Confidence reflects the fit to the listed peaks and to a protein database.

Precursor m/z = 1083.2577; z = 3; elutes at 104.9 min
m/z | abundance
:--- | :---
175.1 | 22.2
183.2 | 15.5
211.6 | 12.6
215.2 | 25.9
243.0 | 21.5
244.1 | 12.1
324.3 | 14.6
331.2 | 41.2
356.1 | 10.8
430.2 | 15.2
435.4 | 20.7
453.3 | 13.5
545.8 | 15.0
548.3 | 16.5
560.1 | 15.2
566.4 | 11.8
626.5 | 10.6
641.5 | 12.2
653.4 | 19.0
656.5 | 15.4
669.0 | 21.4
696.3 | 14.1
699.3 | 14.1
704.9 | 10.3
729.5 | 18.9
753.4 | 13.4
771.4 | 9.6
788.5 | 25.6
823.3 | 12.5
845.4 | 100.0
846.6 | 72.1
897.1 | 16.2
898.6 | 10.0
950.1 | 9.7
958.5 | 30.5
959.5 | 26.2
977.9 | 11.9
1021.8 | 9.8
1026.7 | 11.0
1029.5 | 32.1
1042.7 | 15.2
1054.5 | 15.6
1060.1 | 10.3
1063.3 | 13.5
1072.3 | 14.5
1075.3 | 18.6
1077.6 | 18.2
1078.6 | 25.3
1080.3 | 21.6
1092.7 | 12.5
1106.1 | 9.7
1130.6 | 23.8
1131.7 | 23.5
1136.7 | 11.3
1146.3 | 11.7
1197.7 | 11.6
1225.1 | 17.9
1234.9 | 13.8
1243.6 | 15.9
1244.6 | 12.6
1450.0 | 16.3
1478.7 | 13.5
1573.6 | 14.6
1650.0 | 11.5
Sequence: ELPIIIKGDVQGSVEAINGALTALGNDEVGVR
Estimated probability: 99%
Not ruled out: n/a
Molecular formula: C141H239N39O48 | Mass error: +1.6 ppm | Bond coverage: 14 of 31 | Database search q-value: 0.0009 | From protein: Translation initiation factor IF-2 (infB, A0A2N9AQR3) | Location: 788-819 | Species: Methylorubrum extorquens | Measured neutral mass: 3246.751 Da
Labelled peaks: 175.1 is y1; 215.2 is a2; 243.0 is b2; 331.2 is y3; 430.2 is y4; 453.3 is b4; 548.3 is b5-H2O; 566.4 is b5; 845.4 is y8; 958.5 is y9; 1021.8 is y21^2; 1029.5 is y10; 1060.1 is b21^2; 1077.6 is parent-H2O^3; 1078.6 is b10; 1130.6 is y11; 1136.7 is b23-H2O^2; 1243.6 is y12; 1244.6 is y12 iso1; 1478.7 is b30-H2O^2; 1650.0 is b16

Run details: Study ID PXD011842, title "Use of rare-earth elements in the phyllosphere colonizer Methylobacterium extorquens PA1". Organism of origin: Methylorubrum extorquens PA1. Recorded for this sample: strain: PA1; material: bacterial cells. Proteolytic enzyme: trypsin. Instrument = Orbitrap Fusion; fragmentation = HCD. Fragment masses are of low resolution, good to about 0.5 m/z.